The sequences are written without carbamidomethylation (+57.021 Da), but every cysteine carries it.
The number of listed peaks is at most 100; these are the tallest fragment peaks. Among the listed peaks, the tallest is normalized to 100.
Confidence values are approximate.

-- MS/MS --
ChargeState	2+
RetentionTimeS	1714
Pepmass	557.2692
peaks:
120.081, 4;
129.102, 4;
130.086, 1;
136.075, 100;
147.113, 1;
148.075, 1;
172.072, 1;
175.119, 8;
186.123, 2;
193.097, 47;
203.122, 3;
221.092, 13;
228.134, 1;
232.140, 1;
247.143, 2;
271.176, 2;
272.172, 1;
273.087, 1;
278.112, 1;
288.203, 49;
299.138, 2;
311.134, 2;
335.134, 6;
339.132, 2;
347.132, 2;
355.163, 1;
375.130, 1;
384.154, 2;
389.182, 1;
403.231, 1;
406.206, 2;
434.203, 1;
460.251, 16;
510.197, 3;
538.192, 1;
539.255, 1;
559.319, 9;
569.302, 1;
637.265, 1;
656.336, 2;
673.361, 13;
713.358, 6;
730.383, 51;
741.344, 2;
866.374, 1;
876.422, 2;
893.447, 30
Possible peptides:
  GYYGNVGDIR (confidence 0.99)
Elemental formula: C49H72N14O16 | Theoretical neutral mass: 1112.5251 Da | Error: -1.1 ppm | Explained intensity: 89% | Bond coverage: 8 of 9 | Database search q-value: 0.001
Peak identities: 136.075 (imm Y), 730.383 (y7+), 288.203 (y2+), 193.097 (a2+), 893.447 (y8+), 460.251 (y4+), 673.361 (y6+), 221.092 (b2+), 559.319 (y5+), 175.119 (y1+), 335.134 (internal YGN), 713.358 (y7-NH3+), 271.176 (y2-NH3+), 656.336 (y6-NH3+), 876.422 (y8-NH3+), 384.154 (b3+), 172.072 (internal GN), 403.231 (y3+), 538.192 (b5-NH3+), 637.265 (b6-NH3+), 434.203 (internal YGNV)

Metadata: Proteolytic enzyme: trypsin. Data were collected with HCD fragmentation on Q Exactive HF.